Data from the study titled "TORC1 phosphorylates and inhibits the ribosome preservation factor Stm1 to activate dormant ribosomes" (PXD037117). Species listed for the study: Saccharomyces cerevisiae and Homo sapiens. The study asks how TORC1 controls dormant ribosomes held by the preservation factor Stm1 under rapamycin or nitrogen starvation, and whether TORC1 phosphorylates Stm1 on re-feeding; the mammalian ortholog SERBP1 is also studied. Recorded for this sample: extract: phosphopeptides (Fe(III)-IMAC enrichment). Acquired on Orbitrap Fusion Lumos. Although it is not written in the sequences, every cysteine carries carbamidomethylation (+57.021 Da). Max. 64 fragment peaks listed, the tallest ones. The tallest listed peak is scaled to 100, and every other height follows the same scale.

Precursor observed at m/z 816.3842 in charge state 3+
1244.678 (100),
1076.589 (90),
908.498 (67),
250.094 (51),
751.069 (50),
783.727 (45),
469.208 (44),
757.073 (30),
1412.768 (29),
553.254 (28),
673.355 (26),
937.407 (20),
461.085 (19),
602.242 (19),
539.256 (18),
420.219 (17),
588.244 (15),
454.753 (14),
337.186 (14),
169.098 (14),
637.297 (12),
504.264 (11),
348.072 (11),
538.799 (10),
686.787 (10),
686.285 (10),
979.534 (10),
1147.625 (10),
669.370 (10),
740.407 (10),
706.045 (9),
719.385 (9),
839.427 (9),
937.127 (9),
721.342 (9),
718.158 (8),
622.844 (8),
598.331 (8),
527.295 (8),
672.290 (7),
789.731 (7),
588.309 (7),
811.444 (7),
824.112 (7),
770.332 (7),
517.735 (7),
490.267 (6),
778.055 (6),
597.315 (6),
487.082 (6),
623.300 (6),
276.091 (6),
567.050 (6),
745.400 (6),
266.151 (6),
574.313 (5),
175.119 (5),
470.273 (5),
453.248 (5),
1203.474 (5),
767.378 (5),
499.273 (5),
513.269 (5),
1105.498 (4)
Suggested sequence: YRQRS[+79.9663]PS[+79.9663]PAPAPAPAAAAGPPTR (prob. 99%)
Monoisotopic mass: 2446.1308 Da; Precursor mass error: -0.0 ppm; Backbone bonds with an ion: 13 of 22; Measured neutral mass: 2446.131 Da; Order not shown by the fragments: Y1-S7, P8-A9, P20-T22
Identified fragments: [(169.098, "internal PA"), (175.119, "y1"), (266.151, "internal PAP"), (337.186, "internal PAPA"), (453.248, "y4-NH3"), (454.753, "y10^2+"), (469.208, "b7-H3PO4^2+"), (470.273, "y4"), (490.267, "y11^2+"), (517.735, "b8-H3PO4^2+"), (527.295, "y5"), (538.799, "y12^2+"), (553.254, "b9-H3PO4^2+"), (574.313, "y13^2+"), (598.331, "y6"), (602.242, "b9^2+"), (622.844, "y14^2+"), (637.297, "b11-H3PO4^2+"), (669.370, "y7"), (673.355, "b5-H3PO4"), (686.285, "b11^2+"), (686.787, "b11^2+ isotope"), (721.342, "b13-H3PO4^2+"), (740.407, "y8"), (770.332, "b13^2+"), (783.727, "prec-H3PO4^3+"), (811.444, "y9"), (908.498, "y10"), (937.407, "b7-H3PO4"), (979.534, "y11"), (1076.589, "y12"), (1105.498, "b9-H3PO4"), (1147.625, "y13"), (1203.474, "b9"), (1244.678, "y14"), (1412.768, "y16")]